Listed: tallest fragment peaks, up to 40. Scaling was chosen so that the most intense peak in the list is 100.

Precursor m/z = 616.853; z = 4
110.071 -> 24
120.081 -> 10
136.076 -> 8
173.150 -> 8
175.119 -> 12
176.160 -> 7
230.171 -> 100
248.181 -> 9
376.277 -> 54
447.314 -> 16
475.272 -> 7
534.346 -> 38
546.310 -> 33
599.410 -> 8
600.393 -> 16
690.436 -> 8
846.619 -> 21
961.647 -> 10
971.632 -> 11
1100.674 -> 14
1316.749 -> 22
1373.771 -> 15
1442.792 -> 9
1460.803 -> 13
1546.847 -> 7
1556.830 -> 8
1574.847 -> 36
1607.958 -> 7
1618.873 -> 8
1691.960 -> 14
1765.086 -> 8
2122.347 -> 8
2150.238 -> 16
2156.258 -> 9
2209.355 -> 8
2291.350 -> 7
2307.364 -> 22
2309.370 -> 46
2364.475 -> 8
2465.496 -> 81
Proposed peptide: (tmt)-VDK(tmt)GIETDGSNLSGVSAK(tmt)
Posterior probability: 0.99
Molecular formula: C97[13C]12H185N24[15N]3O36
Theoretical neutral mass: 2463.3789 Da
Bonds covered: 10 of 17
From protein: Suppressor of fused homolog (SUFU, Q9UMX1)
Peak identities: 230.171 (whole tag), 376.277 (y1), 447.314 (y2), 534.346 (y3), 690.436 (y5), 971.632 (b5), 1100.674 (b6), 1316.749 (b8), 1373.771 (b9), 1442.792 (b10-H2O), 1460.803 (b10), 1546.847 (a11), 1556.830 (b11-H2O), 1574.847 (b11)

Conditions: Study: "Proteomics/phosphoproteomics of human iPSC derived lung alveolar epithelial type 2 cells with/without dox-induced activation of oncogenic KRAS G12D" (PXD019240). Sample source (organism): Homo sapiens. The sample: strain: iPSC line with NKX2-1 GFP and SFTPC tdTomato reporters; material: iPSC-derived alveolar epithelial type 2 cells; genotype: doxycycline-inducible KRAS G12D in AAVS1; extract: whole proteome; tmt mix: doxycycline vs vehicle. For digestion, trypsin was used. Analysis was carried out on Q Exactive HF-X. Fragments with a clear isotope pattern were recalculated as singly charged ions.